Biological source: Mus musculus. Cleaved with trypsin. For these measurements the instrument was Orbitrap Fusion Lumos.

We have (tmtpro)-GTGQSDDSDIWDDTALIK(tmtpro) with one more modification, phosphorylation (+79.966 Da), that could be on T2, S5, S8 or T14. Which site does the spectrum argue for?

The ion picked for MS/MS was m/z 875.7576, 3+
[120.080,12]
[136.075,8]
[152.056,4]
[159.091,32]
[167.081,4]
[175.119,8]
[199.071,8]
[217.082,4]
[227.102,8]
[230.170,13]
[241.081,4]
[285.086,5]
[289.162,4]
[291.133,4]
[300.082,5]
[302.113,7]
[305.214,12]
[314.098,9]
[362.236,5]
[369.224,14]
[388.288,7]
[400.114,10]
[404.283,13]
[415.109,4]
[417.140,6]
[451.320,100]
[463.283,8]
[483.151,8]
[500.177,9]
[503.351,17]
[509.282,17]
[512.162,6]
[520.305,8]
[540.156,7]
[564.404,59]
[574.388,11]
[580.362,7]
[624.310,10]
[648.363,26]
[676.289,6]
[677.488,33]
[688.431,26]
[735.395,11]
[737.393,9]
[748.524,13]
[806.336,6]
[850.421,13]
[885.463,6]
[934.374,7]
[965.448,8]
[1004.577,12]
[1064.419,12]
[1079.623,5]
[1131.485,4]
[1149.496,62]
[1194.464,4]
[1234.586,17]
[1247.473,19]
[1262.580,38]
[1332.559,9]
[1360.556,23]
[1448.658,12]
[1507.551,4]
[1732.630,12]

b5 at 735.395, b6 at 850.421 and b7 at 965.448 can be explained by S8 but not by S5. On the basis of b4 at 648.363, b5 at 735.395 and b6 at 850.421, the site that fits is S8, not T2. When tested against y7 at 1079.623, b9 at 1247.473 and b10 at 1360.556, the placement at S8 holds and the placement at T14 does not. The site is S8, that is, (tmtpro)-GTGQSDDS(ph)DIWDDTALIK(tmtpro).

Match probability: 0.99
Explained peaks:
y1: 451.320
y2: 564.404
y3: 677.488
y4: 748.524
y7: 1079.623
b1: 362.236
b2: 463.283
b3: 520.305
b4: 648.363
b5: 735.395
b6: 850.421
b7: 965.448
b9: 1247.473
b10: 1360.556
b9-H3PO4: 1149.496
b10-H3PO4: 1262.580
b11-H3PO4: 1448.658
a10: 1332.559
int(DT-H2O): 199.071
int(DT): 217.082
int(WD): 302.113
int(WDD): 417.140
imm. W: 159.091
tag ion: 305.214